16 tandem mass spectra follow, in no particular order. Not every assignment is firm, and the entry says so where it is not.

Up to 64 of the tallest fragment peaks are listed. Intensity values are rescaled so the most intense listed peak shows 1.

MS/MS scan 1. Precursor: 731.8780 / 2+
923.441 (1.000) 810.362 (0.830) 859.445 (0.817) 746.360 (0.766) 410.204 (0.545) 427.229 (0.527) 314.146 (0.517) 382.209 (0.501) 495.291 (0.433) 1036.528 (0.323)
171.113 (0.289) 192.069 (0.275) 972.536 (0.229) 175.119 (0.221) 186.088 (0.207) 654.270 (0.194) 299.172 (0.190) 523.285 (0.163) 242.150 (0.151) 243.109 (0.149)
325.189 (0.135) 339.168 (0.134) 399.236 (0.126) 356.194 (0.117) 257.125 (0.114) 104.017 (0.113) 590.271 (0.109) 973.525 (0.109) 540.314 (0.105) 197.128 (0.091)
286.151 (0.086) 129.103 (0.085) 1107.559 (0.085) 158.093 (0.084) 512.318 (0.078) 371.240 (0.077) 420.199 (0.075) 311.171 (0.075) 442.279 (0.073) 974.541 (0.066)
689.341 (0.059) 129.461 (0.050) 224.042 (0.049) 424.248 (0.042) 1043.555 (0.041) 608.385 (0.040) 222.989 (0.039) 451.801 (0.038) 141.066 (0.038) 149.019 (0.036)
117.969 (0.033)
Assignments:
- y1-17, 158.093
- b2, 171.113
- y1, 175.119
- AN internal, 186.088
- b3, 242.150
- GAN internal, 243.109
- ANA internal, 257.125
- NAI internal, 299.172
- GANA internal, 314.146
- b4-17, 339.168
- b4, 356.194
- a5, 399.236
- b5-17, 410.204
- y4, 420.199
- b5, 427.229
- a6, 512.318
- b6-17, 523.285
- b6, 540.314
- y6-64, 590.271
- y6, 654.270
- y7-64, 689.341
- y8-64, 746.360
- y8, 810.362
- y9-64, 859.445
- y9, 923.441
- y10-64, 972.536
- y10, 1036.528
- b11, 1043.555
- y11, 1107.559
Ranking:
1. LGANAILGVSM[+15.9949]ACAR (90%)

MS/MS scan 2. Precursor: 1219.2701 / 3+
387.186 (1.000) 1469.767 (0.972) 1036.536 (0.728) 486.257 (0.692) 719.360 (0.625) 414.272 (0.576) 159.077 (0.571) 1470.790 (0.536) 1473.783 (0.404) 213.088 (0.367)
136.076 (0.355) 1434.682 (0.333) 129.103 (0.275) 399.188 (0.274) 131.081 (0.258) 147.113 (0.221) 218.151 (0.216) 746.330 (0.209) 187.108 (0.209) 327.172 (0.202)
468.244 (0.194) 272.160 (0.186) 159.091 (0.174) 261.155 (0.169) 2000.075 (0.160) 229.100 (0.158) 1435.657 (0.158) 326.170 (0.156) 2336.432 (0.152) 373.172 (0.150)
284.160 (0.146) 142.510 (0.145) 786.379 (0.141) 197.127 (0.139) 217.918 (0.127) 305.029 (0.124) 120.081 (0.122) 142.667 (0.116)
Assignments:
- imm(F), 120.081
- y1-18, 129.103
- a2, 131.081
- imm(Y), 136.076
- y1, 147.113
- b2, 159.077
- SV internal, 187.108
- PV internal, 197.127
- y2, 218.151
- b3, 272.160
- PSV internal, 284.160
- EPV internal, 326.170
- KEN[Deamidated] internal, 373.172
- b4, 387.186
- y4, 414.272
- b5-18, 468.244
- b5, 486.257
- y14, 1469.767
Ranking:
1. SALDVVDDSYANGIYDEFVIPSVITKEN[Deamidated]GEPVAK (55%)

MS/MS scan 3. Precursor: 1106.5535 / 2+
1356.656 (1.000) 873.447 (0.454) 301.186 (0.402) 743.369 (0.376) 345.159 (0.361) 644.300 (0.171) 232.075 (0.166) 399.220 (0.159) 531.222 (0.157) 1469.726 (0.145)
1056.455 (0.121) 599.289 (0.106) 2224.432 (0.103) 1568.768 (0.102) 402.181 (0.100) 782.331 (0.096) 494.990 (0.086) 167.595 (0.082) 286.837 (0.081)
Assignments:
- b2, 232.075
- y3, 301.186
- b3, 345.159
- GEIV internal, 399.220
- b4, 402.181
- b5, 531.222
- b6, 644.300
- b7, 743.369
- y9, 873.447
- y13, 1356.656
- y14, 1469.726
Ranking:
1. C[+71.0371]GIGEIVIPENE[+14.0157]PGSSIMPGK (20%)
2. C[+71.0371]GIGEIVIPE[+14.0157]NEPGSSIMPGK (20%)

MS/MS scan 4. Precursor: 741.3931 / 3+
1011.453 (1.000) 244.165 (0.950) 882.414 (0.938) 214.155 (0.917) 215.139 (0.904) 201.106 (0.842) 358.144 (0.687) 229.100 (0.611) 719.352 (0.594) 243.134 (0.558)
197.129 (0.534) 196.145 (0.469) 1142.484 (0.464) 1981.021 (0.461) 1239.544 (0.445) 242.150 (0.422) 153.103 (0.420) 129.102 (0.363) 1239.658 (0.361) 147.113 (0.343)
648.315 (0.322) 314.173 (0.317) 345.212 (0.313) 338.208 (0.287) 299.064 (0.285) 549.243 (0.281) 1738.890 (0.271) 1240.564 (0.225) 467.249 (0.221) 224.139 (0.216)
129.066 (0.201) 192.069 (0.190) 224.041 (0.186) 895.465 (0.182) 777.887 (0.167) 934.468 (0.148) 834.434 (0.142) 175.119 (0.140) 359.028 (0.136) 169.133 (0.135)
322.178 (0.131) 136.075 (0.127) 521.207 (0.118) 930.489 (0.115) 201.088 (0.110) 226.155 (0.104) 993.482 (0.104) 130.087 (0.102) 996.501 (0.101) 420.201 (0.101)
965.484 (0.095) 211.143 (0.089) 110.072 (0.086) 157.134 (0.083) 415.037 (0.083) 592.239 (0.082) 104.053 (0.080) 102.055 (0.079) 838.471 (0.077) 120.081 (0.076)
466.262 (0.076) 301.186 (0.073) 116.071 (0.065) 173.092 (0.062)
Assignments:
- imm(E), 102.055
- y1-18, 129.102
- y1-17, 130.087
- y1, 147.113
- a2, 214.155
- b2-18, 224.139
- y2-18, 226.155
- b2, 242.150
- y2, 244.165
- LEA internal, 314.173
- b3-17, 338.208
- y3, 345.212
- b4-18, 466.262
- b4-17, 467.249
- y14(2+), 777.887
- y15(2+), 834.434
- b17-18(2+), 930.489
- y17(2+), 934.468
- b9-18, 965.484
- y11, 1239.658
- y16, 1738.890
- y18, 1981.021
Ranking:
1. QILEAIGE[Methyl]DPNREGLLDTPK (25%)
2. QILEAIGED[Methyl]PNREGLLDTPK (15%)

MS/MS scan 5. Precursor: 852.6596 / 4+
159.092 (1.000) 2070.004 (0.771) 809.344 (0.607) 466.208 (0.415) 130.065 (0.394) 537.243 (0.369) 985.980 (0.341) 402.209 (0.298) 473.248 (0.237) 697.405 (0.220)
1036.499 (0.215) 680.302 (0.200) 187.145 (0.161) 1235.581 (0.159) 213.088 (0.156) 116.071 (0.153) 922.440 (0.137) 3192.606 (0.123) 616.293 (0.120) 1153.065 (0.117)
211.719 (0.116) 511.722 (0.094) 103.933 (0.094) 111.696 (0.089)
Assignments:
- imm(W), 159.092
- y4-64, 402.209
- y4, 466.208
- y5-64, 473.248
- y5, 537.243
- y6, 680.302
- b6, 697.405
- y7, 809.344
- y8, 922.440
- b18(2+), 985.980
- b19, 2070.004
Ranking:
1. YLGIHIASPVFDGAREEDVWETLEE[Methyl]AGM[Oxidation]SR (40%)

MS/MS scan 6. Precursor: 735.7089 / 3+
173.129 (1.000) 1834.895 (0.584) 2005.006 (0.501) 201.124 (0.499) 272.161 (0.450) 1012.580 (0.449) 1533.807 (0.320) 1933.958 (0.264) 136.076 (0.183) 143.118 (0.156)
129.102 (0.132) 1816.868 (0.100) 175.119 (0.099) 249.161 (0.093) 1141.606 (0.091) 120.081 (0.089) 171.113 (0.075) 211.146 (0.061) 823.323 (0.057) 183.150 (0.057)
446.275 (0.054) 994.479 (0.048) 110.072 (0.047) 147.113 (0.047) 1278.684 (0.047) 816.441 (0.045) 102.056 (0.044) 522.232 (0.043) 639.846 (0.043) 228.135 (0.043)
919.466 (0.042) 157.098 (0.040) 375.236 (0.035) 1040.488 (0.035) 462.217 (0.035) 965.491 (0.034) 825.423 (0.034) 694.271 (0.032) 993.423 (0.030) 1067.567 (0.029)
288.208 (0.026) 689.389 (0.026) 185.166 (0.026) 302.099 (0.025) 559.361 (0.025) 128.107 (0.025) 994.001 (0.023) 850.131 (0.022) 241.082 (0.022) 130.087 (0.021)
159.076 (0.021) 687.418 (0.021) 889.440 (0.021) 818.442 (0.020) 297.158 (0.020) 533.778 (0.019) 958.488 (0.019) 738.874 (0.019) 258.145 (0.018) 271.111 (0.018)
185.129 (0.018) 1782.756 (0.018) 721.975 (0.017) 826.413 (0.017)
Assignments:
- imm(E), 102.056
- imm(H), 110.072
- VG-28 internal, 129.102
- AV-28 internal, 143.118
- VG internal, 157.098
- AS internal, 159.076
- AV internal, 171.113
- a2, 173.129
- y1, 175.119
- IA internal, 185.129
- b2, 201.124
- AVG internal, 228.135
- b3, 272.161
- y2, 288.208
- GED internal, 302.099
- y3, 375.236
- y4, 446.275
- y5, 559.361
- y11(2+), 639.846
- y6, 687.418
- y16(2+), 889.440
- y18-18(2+), 958.488
- y19-18(2+), 994.001
- y9, 1012.580
- y11, 1278.684
- y14, 1533.807
- y17, 1834.895
- y18, 1933.958
- y19, 2005.006
Ranking:
1. SIAVGEDGPTHEPVEQLASLR (99%)

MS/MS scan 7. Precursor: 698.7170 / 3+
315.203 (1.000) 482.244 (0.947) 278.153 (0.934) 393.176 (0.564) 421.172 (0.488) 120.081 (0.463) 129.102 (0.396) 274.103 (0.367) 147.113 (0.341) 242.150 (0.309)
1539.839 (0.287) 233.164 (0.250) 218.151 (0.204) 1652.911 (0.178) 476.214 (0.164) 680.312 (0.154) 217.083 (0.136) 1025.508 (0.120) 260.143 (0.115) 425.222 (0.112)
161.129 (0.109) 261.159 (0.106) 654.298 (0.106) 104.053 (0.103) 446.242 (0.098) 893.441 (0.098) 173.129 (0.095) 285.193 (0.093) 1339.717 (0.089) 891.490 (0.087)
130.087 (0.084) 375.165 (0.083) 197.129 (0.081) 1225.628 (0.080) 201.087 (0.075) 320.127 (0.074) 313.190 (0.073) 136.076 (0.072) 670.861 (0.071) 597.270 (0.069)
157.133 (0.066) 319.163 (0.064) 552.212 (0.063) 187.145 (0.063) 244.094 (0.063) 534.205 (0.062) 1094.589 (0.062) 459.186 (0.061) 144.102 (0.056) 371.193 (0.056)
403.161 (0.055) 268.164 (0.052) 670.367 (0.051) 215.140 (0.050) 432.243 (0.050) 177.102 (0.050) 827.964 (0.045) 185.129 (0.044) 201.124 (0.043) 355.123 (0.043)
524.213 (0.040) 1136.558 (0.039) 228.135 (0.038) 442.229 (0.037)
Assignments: none
Ranking: unassigned

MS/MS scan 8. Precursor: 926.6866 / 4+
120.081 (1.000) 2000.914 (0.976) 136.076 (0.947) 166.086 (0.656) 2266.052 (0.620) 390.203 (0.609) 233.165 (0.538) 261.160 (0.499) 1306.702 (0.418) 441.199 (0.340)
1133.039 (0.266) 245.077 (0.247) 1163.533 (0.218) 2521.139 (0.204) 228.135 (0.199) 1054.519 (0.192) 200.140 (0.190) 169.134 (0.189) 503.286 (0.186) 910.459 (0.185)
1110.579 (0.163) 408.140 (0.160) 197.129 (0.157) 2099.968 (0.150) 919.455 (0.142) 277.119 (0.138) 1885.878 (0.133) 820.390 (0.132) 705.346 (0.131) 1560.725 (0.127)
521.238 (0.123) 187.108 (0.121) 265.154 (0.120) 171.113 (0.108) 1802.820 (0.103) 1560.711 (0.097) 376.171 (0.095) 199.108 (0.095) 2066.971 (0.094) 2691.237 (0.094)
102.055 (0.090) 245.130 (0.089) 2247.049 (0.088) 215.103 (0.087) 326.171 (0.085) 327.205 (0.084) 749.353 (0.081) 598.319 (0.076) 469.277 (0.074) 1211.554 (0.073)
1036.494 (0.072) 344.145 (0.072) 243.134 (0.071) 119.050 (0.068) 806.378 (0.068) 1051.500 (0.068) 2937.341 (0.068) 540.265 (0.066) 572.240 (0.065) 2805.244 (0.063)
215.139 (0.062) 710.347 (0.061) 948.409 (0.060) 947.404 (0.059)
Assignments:
- imm(E), 102.055
- imm(F), 120.081
- imm(Y), 136.076
- y1, 166.086
- PV-28 internal, 169.134
- AV internal, 171.113
- VD-28 internal, 187.108
- PV internal, 197.129
- PT internal, 199.108
- VD internal, 215.103
- EL-28 internal, 215.139
- a2, 233.165
- EL internal, 243.134
- DE internal, 245.077
- LM internal, 245.130
- b2, 261.160
- y2, 265.154
- FE internal, 277.119
- PVE internal, 326.171
- VDE internal, 344.145
- PFM internal, 376.171
- b3, 390.203
- DEY internal, 408.140
- PVED internal, 441.199
- b4, 503.286
- PVEDV internal, 540.265
- y6, 705.346
- b6, 749.353
- b7, 820.390
- b8, 919.455
- y19(2+), 1133.039
- b10, 1163.533
- y10, 1211.554
- y17, 2066.971
- y19-18, 2247.049
- y25-18, 2937.341
Ranking:
1. IFELMDAVDEYIPTPERDTEKPFMMPVEDVF (90%)

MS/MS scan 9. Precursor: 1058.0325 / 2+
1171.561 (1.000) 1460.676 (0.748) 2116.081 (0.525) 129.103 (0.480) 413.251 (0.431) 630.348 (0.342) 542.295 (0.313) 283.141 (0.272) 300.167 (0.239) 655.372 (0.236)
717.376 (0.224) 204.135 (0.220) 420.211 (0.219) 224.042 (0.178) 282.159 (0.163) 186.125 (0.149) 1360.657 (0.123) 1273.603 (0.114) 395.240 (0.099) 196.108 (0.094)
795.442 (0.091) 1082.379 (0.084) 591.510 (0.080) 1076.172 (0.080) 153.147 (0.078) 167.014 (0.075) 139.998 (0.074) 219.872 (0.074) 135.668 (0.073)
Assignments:
- y1-18, 129.103
- y2-18, 186.125
- y2, 204.135
- b3-18, 282.159
- b3-17, 283.141
- b3, 300.167
- b4-18, 395.240
- b4, 413.251
- y4, 420.211
- b5, 542.295
- y6, 630.348
- b6, 655.372
- y7, 717.376
- y11, 1171.561
- y14, 1460.676
Ranking:
1. NGKLEITSTPNQDSPLSEGK (90%)

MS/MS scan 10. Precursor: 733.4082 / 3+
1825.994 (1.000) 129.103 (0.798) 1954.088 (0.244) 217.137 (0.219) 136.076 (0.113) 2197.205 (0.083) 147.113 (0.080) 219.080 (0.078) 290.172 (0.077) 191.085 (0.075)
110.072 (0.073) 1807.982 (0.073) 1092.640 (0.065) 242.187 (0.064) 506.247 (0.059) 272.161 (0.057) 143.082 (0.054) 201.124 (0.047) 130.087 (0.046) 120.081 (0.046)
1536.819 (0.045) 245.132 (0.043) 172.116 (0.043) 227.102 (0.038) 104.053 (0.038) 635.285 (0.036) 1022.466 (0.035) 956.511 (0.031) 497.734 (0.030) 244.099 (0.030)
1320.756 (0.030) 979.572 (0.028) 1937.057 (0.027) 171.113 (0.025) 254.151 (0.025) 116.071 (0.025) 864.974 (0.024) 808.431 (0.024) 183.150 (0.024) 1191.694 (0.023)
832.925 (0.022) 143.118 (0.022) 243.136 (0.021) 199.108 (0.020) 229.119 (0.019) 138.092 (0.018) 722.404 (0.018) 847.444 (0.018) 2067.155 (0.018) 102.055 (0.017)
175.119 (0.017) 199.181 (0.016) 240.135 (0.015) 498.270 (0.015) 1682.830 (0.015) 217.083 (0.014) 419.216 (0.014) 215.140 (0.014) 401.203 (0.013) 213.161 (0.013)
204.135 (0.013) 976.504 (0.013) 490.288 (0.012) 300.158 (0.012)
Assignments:
- imm(E), 102.055
- imm(M), 104.053
- y1-18, 129.103
- y1-17, 130.087
- LG-28 internal, 143.118
- y1, 147.113
- LG internal, 171.113
- VE-28 internal, 201.124
- VI internal, 213.161
- IE-28 internal, 215.140
- ES internal, 217.083
- a2, 217.137
- VE internal, 229.119
- LK internal, 242.187
- IE internal, 243.136
- b2, 245.132
- y2-18, 272.161
- y2, 290.172
- y3-18, 401.203
- y3, 419.216
- y4, 506.247
- y5, 635.285
- y12(2+), 722.404
- y14(2+), 808.431
- y7, 847.444
- y15(2+), 864.974
- y16-18, 1807.982
- y16, 1825.994
- y17-17, 1937.057
- y17, 1954.088
Ranking:
1. MLKPLGDRVVIELVESEE[Methyl]K (90%)

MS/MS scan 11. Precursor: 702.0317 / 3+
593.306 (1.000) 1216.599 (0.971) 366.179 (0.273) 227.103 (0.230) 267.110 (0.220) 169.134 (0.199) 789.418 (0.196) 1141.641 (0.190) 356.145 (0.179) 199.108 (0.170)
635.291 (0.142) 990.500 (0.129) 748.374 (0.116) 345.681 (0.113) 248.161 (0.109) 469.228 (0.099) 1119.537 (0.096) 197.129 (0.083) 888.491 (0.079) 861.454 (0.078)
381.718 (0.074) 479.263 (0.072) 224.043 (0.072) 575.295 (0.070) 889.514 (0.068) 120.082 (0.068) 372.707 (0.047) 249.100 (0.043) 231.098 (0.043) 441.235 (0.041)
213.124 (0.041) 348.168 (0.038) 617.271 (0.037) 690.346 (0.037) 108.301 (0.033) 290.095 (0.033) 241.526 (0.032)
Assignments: none
Ranking: no reliable match

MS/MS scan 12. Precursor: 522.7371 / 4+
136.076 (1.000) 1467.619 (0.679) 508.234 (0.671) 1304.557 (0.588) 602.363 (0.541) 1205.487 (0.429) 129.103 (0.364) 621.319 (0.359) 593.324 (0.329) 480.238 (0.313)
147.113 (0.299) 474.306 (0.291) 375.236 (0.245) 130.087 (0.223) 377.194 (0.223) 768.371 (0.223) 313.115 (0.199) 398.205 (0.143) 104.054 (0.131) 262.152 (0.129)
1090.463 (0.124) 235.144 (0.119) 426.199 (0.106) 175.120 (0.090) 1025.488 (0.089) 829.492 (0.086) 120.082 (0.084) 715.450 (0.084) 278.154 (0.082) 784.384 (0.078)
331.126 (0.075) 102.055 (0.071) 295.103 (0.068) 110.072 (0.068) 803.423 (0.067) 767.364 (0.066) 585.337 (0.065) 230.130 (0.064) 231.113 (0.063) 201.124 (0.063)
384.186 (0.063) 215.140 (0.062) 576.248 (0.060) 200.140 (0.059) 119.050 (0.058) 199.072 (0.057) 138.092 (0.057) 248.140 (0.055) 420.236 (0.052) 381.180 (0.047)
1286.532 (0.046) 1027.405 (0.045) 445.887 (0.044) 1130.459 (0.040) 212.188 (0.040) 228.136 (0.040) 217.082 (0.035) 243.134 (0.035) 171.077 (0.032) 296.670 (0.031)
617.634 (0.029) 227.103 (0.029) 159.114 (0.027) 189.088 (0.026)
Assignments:
- imm(E), 102.055
- imm(M), 104.054
- y1-18, 129.103
- y1-17, 130.087
- imm(Y), 136.076
- y1, 147.113
- y2, 278.154
- b3, 377.194
- b6-17(2+), 384.186
- a4, 480.238
- b4, 508.234
- y6, 576.248
- a5, 593.324
- b5, 621.319
- b6, 784.384
- y10, 1090.463
- y11, 1205.487
- y12, 1304.557
- y13, 1467.619
Ranking:
1. RYGMIYVDRDNEGN[Ammonia-loss]GSMK (55%)
2. RYGMIYVDRDN[Ammonia-loss]EGNGSMK (15%)

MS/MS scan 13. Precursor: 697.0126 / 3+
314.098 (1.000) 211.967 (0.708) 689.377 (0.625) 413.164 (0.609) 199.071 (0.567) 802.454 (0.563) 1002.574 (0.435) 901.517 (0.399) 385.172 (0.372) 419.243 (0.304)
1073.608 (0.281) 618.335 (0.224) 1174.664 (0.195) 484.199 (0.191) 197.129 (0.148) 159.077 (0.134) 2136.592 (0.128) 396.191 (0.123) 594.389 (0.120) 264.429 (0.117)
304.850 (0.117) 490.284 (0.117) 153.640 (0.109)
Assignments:
- GT internal, 159.077
- b2, 199.071
- b3, 314.098
- a4, 385.172
- b4, 413.164
- y3, 419.243
- b5, 484.199
- y4, 490.284
- y5, 618.335
- y6, 689.377
- y7, 802.454
- y8, 901.517
- y9, 1002.574
- y10, 1073.608
- y11, 1174.664
Ranking:
1. TN[Ammonia-loss]DVAGDGTTTATVLAQAMIR (75%)

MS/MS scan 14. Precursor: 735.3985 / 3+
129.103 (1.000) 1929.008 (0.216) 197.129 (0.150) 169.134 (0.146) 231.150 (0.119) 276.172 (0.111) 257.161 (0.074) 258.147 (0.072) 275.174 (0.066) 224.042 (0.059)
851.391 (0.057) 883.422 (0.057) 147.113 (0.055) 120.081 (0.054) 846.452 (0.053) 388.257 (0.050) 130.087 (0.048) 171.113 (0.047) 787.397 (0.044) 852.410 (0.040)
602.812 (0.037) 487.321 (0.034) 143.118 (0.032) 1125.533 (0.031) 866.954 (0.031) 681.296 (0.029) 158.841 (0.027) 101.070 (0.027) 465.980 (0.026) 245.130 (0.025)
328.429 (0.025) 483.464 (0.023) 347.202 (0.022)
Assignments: none
Ranking: no reliable match

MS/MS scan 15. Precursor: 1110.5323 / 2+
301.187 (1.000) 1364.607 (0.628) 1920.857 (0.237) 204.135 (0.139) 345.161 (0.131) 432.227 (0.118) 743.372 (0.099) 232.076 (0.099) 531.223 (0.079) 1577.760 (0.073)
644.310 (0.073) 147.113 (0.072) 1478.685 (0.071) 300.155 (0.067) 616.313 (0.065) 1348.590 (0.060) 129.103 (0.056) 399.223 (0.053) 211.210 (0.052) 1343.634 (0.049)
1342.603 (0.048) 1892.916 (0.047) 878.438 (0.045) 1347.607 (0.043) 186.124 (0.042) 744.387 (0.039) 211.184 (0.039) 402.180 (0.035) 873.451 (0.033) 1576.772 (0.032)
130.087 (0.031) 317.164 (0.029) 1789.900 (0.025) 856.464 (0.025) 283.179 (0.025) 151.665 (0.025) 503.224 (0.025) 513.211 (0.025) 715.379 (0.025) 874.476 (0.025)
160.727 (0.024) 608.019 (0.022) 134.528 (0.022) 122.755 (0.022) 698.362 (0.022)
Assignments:
- y1-18, 129.103
- y1-17, 130.087
- y1, 147.113
- y2-18, 186.124
- y2, 204.135
- b2, 232.076
- y3-18, 283.179
- IGE internal, 300.155
- y3, 301.187
- a3, 317.164
- b3, 345.161
- GEIV internal, 399.223
- b4, 402.180
- y4, 432.227
- b5-18, 513.211
- b5, 531.223
- a6, 616.313
- b6, 644.310
- a7, 715.379
- b7, 743.372
- b8, 856.464
- y9, 873.451
- b12, 1347.607
- y13, 1364.607
- y15, 1576.772
Ranking:
1. C[Propionamide]GIGEIVIPENEPGSSIMPGK with a sodium ion in place of a proton (+21.982 Da); the site is not settled (40%)

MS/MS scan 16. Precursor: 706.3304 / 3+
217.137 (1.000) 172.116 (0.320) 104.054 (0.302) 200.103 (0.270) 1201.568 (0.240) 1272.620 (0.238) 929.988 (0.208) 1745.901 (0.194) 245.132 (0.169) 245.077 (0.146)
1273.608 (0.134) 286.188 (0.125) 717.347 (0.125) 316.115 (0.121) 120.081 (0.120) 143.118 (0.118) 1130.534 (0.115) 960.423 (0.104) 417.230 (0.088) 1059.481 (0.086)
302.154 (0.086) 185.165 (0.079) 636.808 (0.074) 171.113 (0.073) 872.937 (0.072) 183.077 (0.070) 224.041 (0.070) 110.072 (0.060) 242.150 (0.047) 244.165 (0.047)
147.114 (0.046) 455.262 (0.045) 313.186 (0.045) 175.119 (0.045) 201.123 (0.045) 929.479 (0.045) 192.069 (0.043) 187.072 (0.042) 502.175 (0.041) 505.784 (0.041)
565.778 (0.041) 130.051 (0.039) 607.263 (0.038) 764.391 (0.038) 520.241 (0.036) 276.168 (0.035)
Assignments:
- imm(M), 104.054
- imm(H), 110.072
- LG-28 internal, 143.118
- LG internal, 171.113
- GE internal, 187.072
- a2, 217.137
- AVA internal, 242.150
- ED internal, 245.077
- b2, 245.132
- y2, 286.188
- b3, 302.154
- AVAA internal, 313.186
- DEA internal, 316.115
- y3, 417.230
- y9(2+), 565.778
- y11(2+), 636.808
- y5, 717.347
- y7, 960.423
- y9, 1130.534
- y10, 1201.568
- y11, 1272.620
Ranking:
1. MLGEDEAVAAAVNEHYMPR[Methyl] (70%)

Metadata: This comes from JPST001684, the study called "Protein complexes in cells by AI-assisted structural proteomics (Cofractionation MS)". This one is from Bacillus subtilis subsp. subtilis str. 168. The digestion used trypsin. The data come from Q Exactive.